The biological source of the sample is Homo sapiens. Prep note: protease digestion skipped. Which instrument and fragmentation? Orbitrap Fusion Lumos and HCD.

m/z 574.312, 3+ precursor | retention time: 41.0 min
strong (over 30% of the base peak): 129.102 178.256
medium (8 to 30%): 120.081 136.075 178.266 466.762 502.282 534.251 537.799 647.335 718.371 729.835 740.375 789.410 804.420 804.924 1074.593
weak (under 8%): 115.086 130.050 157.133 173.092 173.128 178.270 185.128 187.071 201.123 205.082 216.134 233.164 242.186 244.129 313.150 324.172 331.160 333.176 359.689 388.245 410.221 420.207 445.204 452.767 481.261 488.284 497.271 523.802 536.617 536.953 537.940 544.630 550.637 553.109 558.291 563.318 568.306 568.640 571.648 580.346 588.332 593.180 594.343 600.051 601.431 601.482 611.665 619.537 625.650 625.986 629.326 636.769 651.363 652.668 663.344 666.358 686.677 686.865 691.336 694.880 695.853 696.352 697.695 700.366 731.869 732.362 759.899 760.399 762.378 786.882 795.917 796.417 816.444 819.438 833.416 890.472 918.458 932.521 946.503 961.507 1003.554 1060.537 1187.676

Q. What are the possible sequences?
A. IKLREYEAALNSKDA 0.99

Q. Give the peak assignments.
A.
m/z 205.08: y2
m/z 333.18: y3
m/z 420.21: y4
m/z 534.25: y5
m/z 647.34: y6
m/z 324.17: y6++
m/z 718.37: y7
m/z 359.69: y7++
m/z 789.41: y8
m/z 918.46: y9
m/z 740.38: y13++
m/z 804.42: y14++
m/z 536.62: y14+++
m/z 242.19: b2
m/z 932.52: b7
m/z 466.76: b7++
m/z 1003.55: b8
m/z 502.28: b8++
m/z 1074.59: b9
m/z 537.80: b9++
m/z 1187.68: b10
m/z 594.34: b10++
m/z 651.36: b11++
m/z 694.88: b12++
m/z 816.44: b14++
m/z 187.07: y2-H2O
m/z 629.33: y6-H2O
m/z 700.37: y7-H2O
m/z 795.92: y14-NH3++
m/z 568.31: precursor-H2O+++
m/z 568.64: precursor-NH3+++
m/z 313.15: internal-SKD-H2O
m/z 331.16: internal-SKD
m/z 445.20: internal-NSKD
m/z 136.08: imm(Y)
m/z 536.95: y14+++ M+1
m/z 796.42: y14-NH3++ M+1
m/z 804.92: y14++ M+1